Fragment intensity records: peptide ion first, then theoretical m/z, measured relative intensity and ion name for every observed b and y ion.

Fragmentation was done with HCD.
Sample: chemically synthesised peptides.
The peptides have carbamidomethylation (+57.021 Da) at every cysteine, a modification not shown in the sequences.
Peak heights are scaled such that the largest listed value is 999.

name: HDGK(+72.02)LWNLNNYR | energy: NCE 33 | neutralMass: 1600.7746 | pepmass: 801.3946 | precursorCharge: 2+
175.119; 212 "y1" / 253.093; 999 "b2" / 310.115; 123 "b3"
338.182; 80 "y2" / 405.201; 14 "b6++" / 452.225; 69 "y3"
510.231; 513 "b4" / 566.268; 155 "y4" / 623.315; 249 "b5"
679.352; 165 "y5" / 793.395; 574 "y6" / 809.394; 94 "b6"
923.437; 82 "b7" / 979.474; 778 "y7" / 1036.521; 42 "b8"
1092.558; 583 "y8" / 1150.564; 19 "b9" / 1264.607; 35 "b10"
1292.675; 137 "y9" / 1349.696; 859 "y10" / 1464.723; 723 "y11"
//

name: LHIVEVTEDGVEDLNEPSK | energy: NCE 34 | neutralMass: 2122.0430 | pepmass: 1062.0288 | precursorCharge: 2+
147.113; 64 "y1" / 234.145; 52 "y2" / 251.150; 999 "b2"
331.198; 298 "y3" / 364.234; 664 "b3" / 460.240; 35 "y4"
463.303; 105 "b4" / 574.283; 87 "y5" / 592.345; 171 "b5"
687.367; 138 "y6" / 691.414; 93 "b6" / 802.394; 48 "y7"
931.437; 75 "y8" / 1087.527; 151 "y10" / 1202.554; 72 "y11"
1331.596; 52 "y12" / 1432.644; 173 "y13" / 1531.712; 52 "y14"
1660.755; 48 "y15" / 1759.823; 57 "y16" / 1872.907; 44 "y17"
//

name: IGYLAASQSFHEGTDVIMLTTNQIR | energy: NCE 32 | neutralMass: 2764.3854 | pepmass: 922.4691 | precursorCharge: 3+
171.113; 165 "b2" / 175.119; 455 "y1" / 288.203; 110 "y2"
334.176; 834 "b3" / 366.704; 13 "y6++" / 416.262; 107 "y3"
518.297; 44 "b5" / 530.305; 148 "y4" / 589.334; 45 "b6"
631.352; 458 "y5" / 681.328; 18 "b13++" / 732.400; 999 "y6"
789.365; 175 "b15++" / 795.911; 19 "y14++" / 804.425; 16 "b8"
838.899; 55 "b16++" / 845.484; 438 "y7" / 864.441; 250 "y15++"
891.457; 22 "b9" / 895.441; 62 "b17++" / 937.975; 25 "y16++"
976.524; 676 "y8" / 981.491; 118 "y17++" / 1017.504; 38 "b19++"
1089.036; 316 "y19++" / 1089.609; 116 "y9" / 1124.555; 273 "y20++"
1160.073; 393 "y21++" / 1188.677; 53 "y10" / 1239.602; 25 "b23++"
1296.144; 43 "b24++" / 1298.147; 70 "y23++" / 1303.704; 25 "y11"
1304.627; 49 "b12" / 1326.658; 66 "y24++" / 1404.752; 61 "y12"
1461.773; 157 "y13" / 1590.816; 83 "y14" / 1676.792; 25 "b16"
1727.875; 13 "y15"
//

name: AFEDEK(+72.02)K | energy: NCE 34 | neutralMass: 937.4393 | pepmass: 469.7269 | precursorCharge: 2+
147.113; 140 "y1" / 219.113; 279 "b2" / 347.229; 585 "y2"
348.155; 7 "b3" / 434.208; 47 "y6++" / 476.271; 207 "y3"
591.298; 513 "y4" / 720.341; 999 "y5" / 867.409; 157 "y6"
//

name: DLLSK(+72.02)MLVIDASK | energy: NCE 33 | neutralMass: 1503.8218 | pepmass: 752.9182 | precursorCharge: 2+
147.113; 329 "y1" / 229.118; 999 "b2" / 234.145; 190 "y2"
305.182; 193 "y3" / 342.202; 184 "b3" / 420.209; 383 "y4"
533.293; 517 "y5" / 632.361; 314 "y6" / 745.445; 473 "y7"
876.486; 569 "y8" / 1076.602; 195 "y9" / 1163.634; 454 "y10"
1276.718; 121 "y11"
//

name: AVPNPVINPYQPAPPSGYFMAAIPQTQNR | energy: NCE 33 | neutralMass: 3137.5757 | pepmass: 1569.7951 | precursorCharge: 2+
175.119; 101 "y1" / 518.268; 58 "y4" / 743.379; 999 "y6"
856.464; 100 "y7" / 889.438; 103 "y16++" / 927.501; 73 "y8"
998.538; 82 "y9" / 1680.816; 100 "y15" / 1777.869; 112 "y16"
1945.959; 118 "y18"
//

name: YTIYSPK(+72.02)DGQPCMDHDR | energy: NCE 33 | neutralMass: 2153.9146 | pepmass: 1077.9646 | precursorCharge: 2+
175.119; 999 "y1" / 265.118; 410 "b2" / 290.146; 272 "y2"
427.205; 843 "y3"
//